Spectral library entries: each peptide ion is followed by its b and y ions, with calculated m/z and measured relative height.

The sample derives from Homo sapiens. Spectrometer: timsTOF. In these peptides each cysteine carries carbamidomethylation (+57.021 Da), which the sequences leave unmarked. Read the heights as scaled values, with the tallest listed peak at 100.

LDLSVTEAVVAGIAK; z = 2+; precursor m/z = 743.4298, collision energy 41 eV
229.118[37] = b2
331.234[19] = y3
342.202[18] = b3
388.255[53] = y4
429.234[64] = b4
459.293[100] = y5
528.303[47] = b5
558.361[31] = y6
629.350[12] = b6
657.429[50] = y7
728.466[51] = y8
758.393[37] = b7
829.430[11] = b8
857.509[50] = y9
928.499[10] = b9
958.557[98] = y10
1057.625[43] = y11
1144.657[96] = y12
1257.741[14] = y13
1372.768[37] = y14

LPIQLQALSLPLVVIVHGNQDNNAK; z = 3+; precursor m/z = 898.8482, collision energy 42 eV
211.144[69] = b2
324.228[38] = b3
332.193[55] = y3
446.236[47] = y4
452.287[58] = b4
499.226[100] = y9++
548.760[37] = y10++
561.263[34] = y5
565.371[95] = b5
605.302[14] = y11++
654.836[41] = y12++
689.321[18] = y6
693.429[53] = b6
704.371[66] = y13++
764.466[86] = b7
803.364[37] = y7
809.439[59] = y15++
860.386[88] = y8
865.981[92] = y16++
877.551[22] = b8
909.497[63] = y17++
918.079[71] = b17++
946.590[33] = b18++
964.583[28] = b9
966.039[83] = y18++
997.445[72] = y9
1001.558[32] = y19++
1065.587[82] = y20++
1077.667[26] = b10
1096.513[68] = y10
1122.129[49] = y21++
1186.158[23] = y22++
1209.597[41] = y11
1242.700[47] = y23++
1274.716[43] = b24++
1287.803[72] = b12
1308.666[26] = y12
1407.734[46] = y13
1617.871[22] = y15

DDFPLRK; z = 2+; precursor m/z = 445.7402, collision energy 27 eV
231.061[40] = b2
303.214[19] = y2
416.298[32] = y3
513.351[100] = y4
660.419[46] = y5
775.446[35] = y6

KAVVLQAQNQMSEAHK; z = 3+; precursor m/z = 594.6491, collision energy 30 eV
398.276[39] = b4
472.716[100] = y8++
511.360[35] = b5
571.283[63] = y5
636.294[87] = y11++
639.419[80] = b6
692.836[94] = y12++
702.324[58] = y6
710.456[77] = b7
791.904[89] = y14++
827.422[58] = y15++
830.383[37] = y7
838.515[35] = b8
944.425[67] = y8
1072.484[54] = y9
1080.616[31] = b10
1271.580[38] = y11